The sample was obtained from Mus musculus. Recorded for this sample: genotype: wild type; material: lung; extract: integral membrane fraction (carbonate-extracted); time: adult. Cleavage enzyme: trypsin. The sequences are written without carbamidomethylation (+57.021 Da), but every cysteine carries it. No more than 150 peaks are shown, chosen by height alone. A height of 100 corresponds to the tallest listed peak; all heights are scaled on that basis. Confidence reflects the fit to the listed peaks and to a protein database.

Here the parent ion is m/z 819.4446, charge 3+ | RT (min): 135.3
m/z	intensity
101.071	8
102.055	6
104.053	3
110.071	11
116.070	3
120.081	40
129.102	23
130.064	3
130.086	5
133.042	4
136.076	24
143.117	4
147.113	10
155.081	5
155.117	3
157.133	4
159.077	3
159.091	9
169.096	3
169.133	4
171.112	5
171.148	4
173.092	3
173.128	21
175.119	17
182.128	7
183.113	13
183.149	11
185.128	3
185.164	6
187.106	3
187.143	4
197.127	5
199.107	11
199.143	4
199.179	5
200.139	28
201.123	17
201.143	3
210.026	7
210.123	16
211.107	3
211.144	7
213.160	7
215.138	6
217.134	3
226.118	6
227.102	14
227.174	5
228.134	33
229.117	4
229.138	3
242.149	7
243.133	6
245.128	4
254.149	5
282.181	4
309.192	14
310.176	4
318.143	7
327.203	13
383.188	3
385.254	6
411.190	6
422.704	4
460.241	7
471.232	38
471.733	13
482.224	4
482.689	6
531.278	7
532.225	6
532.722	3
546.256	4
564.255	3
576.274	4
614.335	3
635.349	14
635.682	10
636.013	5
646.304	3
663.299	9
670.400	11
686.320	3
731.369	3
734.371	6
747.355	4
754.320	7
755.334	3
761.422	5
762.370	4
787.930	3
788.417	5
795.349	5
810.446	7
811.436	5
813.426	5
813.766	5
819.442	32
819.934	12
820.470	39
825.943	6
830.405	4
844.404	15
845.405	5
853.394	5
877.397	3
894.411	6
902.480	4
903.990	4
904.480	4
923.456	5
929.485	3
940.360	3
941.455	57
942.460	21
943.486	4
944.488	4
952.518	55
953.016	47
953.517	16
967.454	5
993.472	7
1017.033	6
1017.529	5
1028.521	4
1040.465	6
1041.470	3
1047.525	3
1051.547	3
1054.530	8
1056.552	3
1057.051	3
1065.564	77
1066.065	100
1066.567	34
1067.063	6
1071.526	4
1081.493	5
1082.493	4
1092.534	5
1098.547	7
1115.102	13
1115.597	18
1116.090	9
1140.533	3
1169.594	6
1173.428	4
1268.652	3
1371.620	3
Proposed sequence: QVVPEPGVEVTFYLLDREPLR
Posterior probability: 99%
Modified residues: none
Molecular formula: C113H178N28O33
Calculated mass: 2455.3111 Da
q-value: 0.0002
Protein match: Tyrosine-protein kinase JAK1 (Jak1, P52332)
Protein positions: 29-49
Species: Mus musculus
Precursor neutral mass: 2455.312 Da
Stretches of unproven order: Q1-V2, G7-V8, V10-D16, R17-E18, P19-L20
Fragment matches: 175.119 is y1; 385.254 is y3; 670.400 is y5; 761.422 is y12(2+); 825.943 is y13(2+); 903.990 is y15(2+); 952.518 is y16(2+); 1017.033 is y17(2+); 1065.564 is y18(2+); 1115.102 is y19(2+); 228.134 is b2; 327.203 is b3; 1056.552 is y18-H2O(2+); 210.123 is b2-H2O; 211.107 is b2-NH3; 309.192 is b3-H2O; 310.176 is b3-NH3; 788.417 is b8-H2O; 101.071 is a1; 200.139 is a2; 819.442 is p(3+); 254.149 is int PGV; 102.055 is Imm-E; 120.081 is Imm-F; 136.076 is Imm-Y; 201.143 is a2 M+1; 229.138 is b2 M+1; 953.016 is y16(2+) M+1; 953.517 is y16(2+) M+2; 1017.529 is y17(2+) M+1; 1057.051 is y18-H2O(2+) M+1; 1066.065 is y18(2+) M+1; 1066.567 is y18(2+) M+2; 1067.063 is y18(2+) M+3; 1115.597 is y19(2+) M+1; 1116.090 is y19(2+) M+2
Probably mixed in: GLLCGLGAGVAEAVVVVCPM[+15.9949]ETIK (3+), giving 147.113 is y1; 171.112 is b2; 614.335 is b6; 734.371 is y6; 894.411 is y7; 993.472 is y8; 1169.594 is b13